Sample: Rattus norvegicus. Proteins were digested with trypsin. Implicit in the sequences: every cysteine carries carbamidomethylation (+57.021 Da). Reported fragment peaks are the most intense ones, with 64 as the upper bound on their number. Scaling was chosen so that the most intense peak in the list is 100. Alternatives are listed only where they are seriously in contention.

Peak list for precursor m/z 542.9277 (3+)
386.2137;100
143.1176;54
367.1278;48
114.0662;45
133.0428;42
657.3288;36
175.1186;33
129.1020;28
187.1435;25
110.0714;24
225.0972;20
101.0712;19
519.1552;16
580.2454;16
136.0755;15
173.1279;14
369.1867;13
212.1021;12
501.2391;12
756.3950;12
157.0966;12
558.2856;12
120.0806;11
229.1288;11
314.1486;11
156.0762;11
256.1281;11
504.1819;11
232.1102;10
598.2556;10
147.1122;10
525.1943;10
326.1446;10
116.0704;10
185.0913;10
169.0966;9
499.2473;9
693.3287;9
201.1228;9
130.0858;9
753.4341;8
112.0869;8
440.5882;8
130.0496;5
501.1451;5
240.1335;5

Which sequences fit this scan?
SHTQGSLCVGVDPNR [high]

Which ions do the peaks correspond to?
{"101.0712": "imm. Q", "110.0714": "imm. H", "112.0869": "imm. R-NH3", "133.0428": "imm. C(cam)", "175.1186": "y1", "225.0972": "b2", "326.1446": "b3", "369.1867": "y3-NH3", "386.2137": "y3", "501.2391": "y4", "580.2454": "b6-H2O", "598.2556": "b6", "657.3288": "y6", "693.3287": "b7-H2O", "756.3950": "y7"}

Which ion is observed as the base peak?
m/z: 386.2137 | Ion: y3 | Description: the last 3 residues (PNR), charge 1+

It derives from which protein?
Carboxypeptidase A1 (Cpa1, P00731), residues 241 to 255.

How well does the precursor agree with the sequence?
The error is +2.0 ppm relative to the theoretical m/z of 542.9266.